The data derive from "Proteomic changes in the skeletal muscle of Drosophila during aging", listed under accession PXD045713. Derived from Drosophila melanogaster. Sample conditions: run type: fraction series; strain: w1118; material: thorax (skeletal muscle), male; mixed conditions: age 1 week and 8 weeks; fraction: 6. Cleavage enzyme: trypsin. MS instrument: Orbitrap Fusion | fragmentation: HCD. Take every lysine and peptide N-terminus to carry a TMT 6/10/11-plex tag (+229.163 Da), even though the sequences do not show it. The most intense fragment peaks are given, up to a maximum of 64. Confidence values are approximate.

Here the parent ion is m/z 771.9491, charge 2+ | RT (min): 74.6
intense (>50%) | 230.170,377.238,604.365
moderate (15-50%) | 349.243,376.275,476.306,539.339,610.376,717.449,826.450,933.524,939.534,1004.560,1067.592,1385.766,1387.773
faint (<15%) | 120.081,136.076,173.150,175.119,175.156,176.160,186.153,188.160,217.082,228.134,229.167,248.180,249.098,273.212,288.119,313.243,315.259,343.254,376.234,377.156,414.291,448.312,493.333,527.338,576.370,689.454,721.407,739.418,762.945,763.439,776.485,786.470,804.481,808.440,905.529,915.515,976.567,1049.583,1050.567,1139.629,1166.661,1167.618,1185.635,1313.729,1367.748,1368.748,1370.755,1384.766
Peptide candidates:
#1 FVQISEAYK (confidence 99%)
Modified residues: only the fixed ones
Intensity explained: 84%
Backbone bonds with an ion: 8 of 8
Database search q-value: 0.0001
Organism: Drosophila melanogaster
Neutral mass: 1541.884 Da
Stretches of unproven order: none
Peak identities:
mz,ion
120.081,imm(F)
136.076,imm(Y)
217.082,int SE
228.134,int VQ
230.170,whole tag
288.119,int SEA
349.243,a1
376.275,y1
377.238,b1
448.312,a2
476.306,b2
539.339,y2
576.370,a3
604.365,b3
610.376,y3
689.454,a4
717.449,b4
721.407,y4-H2O
739.418,y4
762.945,p-H2O²⁺
763.439,p-NH3²⁺
776.485,a5
786.470,b5-H2O
804.481,b5
808.440,y5-H2O
826.450,y5
905.529,a6
915.515,b6-H2O
933.524,b6
939.534,y6
976.567,a7
1004.560,b7
1049.583,y7-H2O
1050.567,y7-NH3
1067.592,y7
1139.629,a8
1166.661,y8
1167.618,b8